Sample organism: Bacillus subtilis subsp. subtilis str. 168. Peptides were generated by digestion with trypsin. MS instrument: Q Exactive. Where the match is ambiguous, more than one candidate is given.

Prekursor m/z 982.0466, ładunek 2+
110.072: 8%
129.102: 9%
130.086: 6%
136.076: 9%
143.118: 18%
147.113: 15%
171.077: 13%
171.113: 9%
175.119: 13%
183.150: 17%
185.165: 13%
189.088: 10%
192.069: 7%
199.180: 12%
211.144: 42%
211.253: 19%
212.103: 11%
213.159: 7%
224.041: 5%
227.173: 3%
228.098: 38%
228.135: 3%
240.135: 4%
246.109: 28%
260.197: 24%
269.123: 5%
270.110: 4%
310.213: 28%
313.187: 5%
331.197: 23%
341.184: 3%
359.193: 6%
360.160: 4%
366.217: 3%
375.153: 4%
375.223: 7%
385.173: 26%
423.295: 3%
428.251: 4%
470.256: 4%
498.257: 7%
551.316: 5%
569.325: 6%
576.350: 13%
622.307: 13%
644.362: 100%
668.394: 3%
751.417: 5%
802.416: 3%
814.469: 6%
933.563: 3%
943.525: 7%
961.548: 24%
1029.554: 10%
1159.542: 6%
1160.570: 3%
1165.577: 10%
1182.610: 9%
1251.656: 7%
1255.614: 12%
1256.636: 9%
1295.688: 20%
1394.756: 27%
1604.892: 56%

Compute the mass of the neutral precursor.
Applying (m/z − 1.00728) × 2 yields 1962.079 Da.

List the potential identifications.
STGLPLVLH(+15.99)GGTGIPTADIK, highly likely

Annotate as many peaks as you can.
{"imm H": 110.072, "y1-H2O": 129.102, "y1-NH3": 130.086, "int(GL-CO)": 143.118, "y1": 147.113, "b2-H2O": 171.077, "int(GL)": 171.113, "int(LP-CO)": 183.150, "int(LV-CO)": 185.165, "b2": 189.088, "int(LP)": 211.144, "int(LV)": 213.159, "b3-H2O": 228.098, "b3": 246.109, "y2": 260.197, "int(PLV)": 310.213, "a4": 331.197, "b4-H2O": 341.184, "b4": 359.193, "y3": 375.223, "int(PTAD)": 385.173, "int(LPLV)": 423.295, "y4-H2O": 428.251, "int(PTADI)": 498.257, "b6-H2O": 551.316, "b6": 569.325, "int(PLVLH(+15.99))": 576.350, "y6": 644.362, "b7": 668.394, "y8": 814.469, "y11": 1029.554, "y12-NH3": 1165.577, "y12": 1182.610, "y13": 1295.688, "y14": 1394.756, "y16": 1604.892}